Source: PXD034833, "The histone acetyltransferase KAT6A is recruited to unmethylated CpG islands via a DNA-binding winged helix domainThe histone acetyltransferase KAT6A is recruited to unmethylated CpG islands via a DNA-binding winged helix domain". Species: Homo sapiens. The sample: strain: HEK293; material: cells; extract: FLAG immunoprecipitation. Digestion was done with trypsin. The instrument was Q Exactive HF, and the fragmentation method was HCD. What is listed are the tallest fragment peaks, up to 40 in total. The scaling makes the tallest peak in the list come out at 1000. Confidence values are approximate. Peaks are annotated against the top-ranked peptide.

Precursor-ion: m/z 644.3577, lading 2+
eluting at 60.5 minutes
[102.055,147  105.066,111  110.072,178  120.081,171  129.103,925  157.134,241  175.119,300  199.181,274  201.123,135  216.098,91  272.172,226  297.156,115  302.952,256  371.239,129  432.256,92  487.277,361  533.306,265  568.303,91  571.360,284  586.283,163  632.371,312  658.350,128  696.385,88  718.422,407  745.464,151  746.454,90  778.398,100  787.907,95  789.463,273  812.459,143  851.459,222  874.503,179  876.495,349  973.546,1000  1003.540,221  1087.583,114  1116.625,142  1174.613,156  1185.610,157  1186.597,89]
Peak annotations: y1 +R 175.119; y2 +P 272.172; y3 +V 371.239; y5 +SI 571.360; y6 +F 718.422; y7 +A 789.463; y8 +S 876.495; y9 +P 973.546; y9++ 487.277; y10 +N 1087.583; y11 +S 1174.613; b2 +IS 201.123; b3-H2O 297.156; F immonium 120.081
Ranking:
  ISNPSAFSIVPR (0.99)
Modifications: none
Monoisotopic mass: 1286.6983 Da
Error: +2.0 ppm
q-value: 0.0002
From protein: MAX gene-associated protein (MGA, Q8IWI9)
Residues: 2247-2258
Organism: Homo sapiens
Measured neutral mass: 1286.701 Da
Order taken from the database: S8-I9